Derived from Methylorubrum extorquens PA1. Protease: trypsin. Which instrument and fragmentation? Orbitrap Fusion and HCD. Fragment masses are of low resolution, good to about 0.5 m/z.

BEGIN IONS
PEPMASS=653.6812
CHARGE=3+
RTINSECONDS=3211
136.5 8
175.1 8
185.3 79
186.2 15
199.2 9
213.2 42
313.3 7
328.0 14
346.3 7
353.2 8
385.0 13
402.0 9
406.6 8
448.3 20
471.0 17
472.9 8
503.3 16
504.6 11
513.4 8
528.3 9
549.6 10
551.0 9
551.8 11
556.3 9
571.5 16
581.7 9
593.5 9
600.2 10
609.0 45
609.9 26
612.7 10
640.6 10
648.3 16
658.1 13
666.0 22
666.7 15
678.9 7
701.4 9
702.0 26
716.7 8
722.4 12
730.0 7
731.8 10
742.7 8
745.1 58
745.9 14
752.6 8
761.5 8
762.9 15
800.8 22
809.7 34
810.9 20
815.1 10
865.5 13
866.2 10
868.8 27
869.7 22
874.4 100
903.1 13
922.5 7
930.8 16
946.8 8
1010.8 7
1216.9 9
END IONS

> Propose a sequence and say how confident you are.
VLEESANPNHPLLEQLR - near certain, 99%

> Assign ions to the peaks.
175.1 -> y1+; 185.3 -> a2+; 213.2 -> b2+; 406.6 -> y10+++; 503.3 -> y8++; 528.3 -> y4-NH3+; 609.0 -> y10++; 666.0 -> y11++; 701.4 -> y12++; 745.1 -> y13++; 809.7 -> y14++; 874.4 -> y15++; 930.8 -> y16++; 1216.9 -> y10+

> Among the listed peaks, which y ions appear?
y1, y8, y10, y11, y12, y13, y14, y15 and y16.

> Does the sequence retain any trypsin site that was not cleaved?
No missed cleavages.

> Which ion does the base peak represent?
mz=874.4; ion=y15++; description=the last 15 residues (EESANPNHPLLEQLR), charge 2+